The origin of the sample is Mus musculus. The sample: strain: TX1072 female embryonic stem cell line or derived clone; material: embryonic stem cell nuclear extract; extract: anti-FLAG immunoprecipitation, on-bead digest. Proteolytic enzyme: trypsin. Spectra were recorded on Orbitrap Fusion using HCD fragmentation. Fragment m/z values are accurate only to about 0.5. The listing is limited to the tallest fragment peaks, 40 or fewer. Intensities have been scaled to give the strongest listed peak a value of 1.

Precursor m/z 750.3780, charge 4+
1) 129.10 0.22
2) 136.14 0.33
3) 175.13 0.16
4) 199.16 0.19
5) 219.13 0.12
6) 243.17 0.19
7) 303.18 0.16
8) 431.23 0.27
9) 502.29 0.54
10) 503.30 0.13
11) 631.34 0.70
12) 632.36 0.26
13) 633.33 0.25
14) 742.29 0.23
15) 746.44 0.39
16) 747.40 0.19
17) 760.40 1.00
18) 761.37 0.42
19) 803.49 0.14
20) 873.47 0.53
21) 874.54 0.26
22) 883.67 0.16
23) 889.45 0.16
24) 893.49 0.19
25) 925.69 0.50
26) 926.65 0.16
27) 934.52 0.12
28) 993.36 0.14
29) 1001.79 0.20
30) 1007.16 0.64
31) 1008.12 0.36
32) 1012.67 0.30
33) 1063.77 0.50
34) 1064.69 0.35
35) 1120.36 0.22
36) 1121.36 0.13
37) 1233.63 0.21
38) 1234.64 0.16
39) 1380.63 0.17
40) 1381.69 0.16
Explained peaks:
  175.13 y1 +R
  303.18 y2 +Q
  431.23 y3 +Q
  502.29 y4 +A
  631.34 y5 +E
  760.40 y6 +E
  873.47 y7 +L
  883.67 y14²⁺
  934.52 b8
  1233.63 b11 +EGI
  1380.63 b12 +F
  925.69 b16²⁺
  1007.16 b17²⁺ +Y
  1063.77 b18²⁺ +L
  1120.36 b19²⁺ +L
  742.29 y6-H2O
  803.49 b7 or b14²⁺
  136.14 immonium Y
  503.30 y4 iso1
  632.36 y5 iso1
  874.54 y7 iso1
  1234.64 b11 iso1
  1381.69 b12 iso1
ID: IKTTMDLMEGIFPKDEYLLEEAQQR
Confidence in the match: 98%
Close rivals: n/a
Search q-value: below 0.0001; Order taken from the database: I1-M8, E9-I11, P13-E16